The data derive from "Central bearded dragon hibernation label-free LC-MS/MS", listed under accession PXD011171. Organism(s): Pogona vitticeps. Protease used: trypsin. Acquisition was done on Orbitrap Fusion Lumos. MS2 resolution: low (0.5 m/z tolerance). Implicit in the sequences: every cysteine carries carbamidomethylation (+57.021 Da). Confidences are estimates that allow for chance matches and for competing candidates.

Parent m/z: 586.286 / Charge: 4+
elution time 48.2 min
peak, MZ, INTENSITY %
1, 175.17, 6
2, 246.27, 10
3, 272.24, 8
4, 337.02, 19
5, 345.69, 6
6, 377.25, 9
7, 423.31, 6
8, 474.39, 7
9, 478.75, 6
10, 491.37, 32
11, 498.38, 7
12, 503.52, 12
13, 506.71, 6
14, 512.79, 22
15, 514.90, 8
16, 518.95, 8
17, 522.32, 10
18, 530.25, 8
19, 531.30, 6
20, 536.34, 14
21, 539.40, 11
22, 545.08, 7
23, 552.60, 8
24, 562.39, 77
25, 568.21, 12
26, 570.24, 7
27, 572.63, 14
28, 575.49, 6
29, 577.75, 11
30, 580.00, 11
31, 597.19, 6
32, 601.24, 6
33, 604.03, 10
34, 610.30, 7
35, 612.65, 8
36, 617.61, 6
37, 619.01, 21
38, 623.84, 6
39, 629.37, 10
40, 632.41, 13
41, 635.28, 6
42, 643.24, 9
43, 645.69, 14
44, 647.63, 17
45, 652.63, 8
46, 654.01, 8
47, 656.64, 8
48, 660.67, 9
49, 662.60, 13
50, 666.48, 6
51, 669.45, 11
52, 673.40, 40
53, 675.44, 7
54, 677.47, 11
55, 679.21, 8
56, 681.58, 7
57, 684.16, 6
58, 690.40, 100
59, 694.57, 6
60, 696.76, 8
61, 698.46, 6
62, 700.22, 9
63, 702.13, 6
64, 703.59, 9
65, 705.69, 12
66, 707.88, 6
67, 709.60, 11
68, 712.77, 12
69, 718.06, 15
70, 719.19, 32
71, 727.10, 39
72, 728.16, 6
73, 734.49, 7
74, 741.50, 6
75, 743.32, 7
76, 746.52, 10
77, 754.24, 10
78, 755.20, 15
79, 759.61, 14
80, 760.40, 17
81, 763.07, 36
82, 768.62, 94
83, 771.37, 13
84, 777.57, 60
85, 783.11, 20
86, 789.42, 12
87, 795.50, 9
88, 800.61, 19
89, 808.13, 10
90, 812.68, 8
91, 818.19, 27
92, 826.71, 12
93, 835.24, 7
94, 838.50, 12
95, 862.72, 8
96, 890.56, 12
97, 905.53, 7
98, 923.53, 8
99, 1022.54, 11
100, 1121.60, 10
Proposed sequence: QSRMEKYVVDSETVQANMAR
Match confidence: almost certain, 99%
Modified residues: none; Molecular formula: C96H160N30O34S2; Bonds covered: 15 of 19; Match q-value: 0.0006; Species: Pogona vitticeps; Observed mass: 2341.115 Da; Residues whose order the peaks leave open: Q1-E5
Ions assigned: y6 at 690.40 | b13-H2O++ at 768.62 | y5 at 562.39 | b13++ at 777.57 | y6-NH3 at 673.40 | b12++ at 727.10 | y4 at 491.37 | b10++ at 619.01 | b6 at 760.40 | b11++ at 662.60 | b5 at 632.41 | y7 at 789.42 | y8 at 890.56 | b8 at 1022.54 | y2 at 246.27 | b9 at 1121.60 | y3 at 377.25 | b7 at 923.53 | b7-H2O at 905.53 | y4-NH3 at 474.39 | y1 at 175.17